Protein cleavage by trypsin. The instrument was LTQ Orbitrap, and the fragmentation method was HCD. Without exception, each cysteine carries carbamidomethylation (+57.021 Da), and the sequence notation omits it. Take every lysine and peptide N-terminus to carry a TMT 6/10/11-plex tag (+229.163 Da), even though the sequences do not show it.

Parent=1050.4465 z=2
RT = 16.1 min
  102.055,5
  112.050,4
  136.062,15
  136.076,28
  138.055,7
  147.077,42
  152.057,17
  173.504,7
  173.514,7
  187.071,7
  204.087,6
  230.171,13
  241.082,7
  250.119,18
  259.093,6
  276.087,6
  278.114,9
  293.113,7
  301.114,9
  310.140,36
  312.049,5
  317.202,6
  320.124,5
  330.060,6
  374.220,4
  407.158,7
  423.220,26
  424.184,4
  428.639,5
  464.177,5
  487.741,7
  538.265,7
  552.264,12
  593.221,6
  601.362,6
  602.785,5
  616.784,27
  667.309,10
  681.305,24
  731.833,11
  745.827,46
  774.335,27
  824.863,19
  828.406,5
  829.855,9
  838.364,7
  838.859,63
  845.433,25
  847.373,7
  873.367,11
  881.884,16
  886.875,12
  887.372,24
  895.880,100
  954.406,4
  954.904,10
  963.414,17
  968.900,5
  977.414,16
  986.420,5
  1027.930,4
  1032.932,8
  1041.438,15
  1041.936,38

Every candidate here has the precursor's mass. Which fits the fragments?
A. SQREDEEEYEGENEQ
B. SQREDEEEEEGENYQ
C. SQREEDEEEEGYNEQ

B fits best. b and y ions matched in the spectrum: 7 for A, 14 for B and 9 for C.

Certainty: 99%
Fragment annotation: 147.077 is y1 | 310.140 is y2 | 424.184 is y3 | 317.202 is b1 | 601.362 is b3 | 845.433 is b5 | 552.264 is b7^2 | 616.784 is b8^2 | 681.305 is b9^2 | 745.827 is b10^2 | 774.335 is b11^2 | 838.859 is b12^2 | 895.880 is b13^2 | 977.414 is b14^2 | 293.113 is y2-NH3 | 407.158 is y3-NH3 | 593.221 is y5-NH3 | 828.406 is b5-NH3 | 829.855 is b12-H2O^2 | 886.875 is b13-H2O^2 | 887.372 is b13-NH3^2 | 968.900 is b14-NH3^2 | 1041.438 is precursor-H2O^2 | 1041.936 is precursor-NH3^2 | 187.071 is int. EG | 241.082 is int. EE-H2O | 250.119 is int. NY-CO | 259.093 is int. EE | 278.114 is int. NY | 301.114 is int. GEN | 464.177 is int. GENY | 102.055 is imm. E | 136.076 is imm. Y | 230.171 is tag ion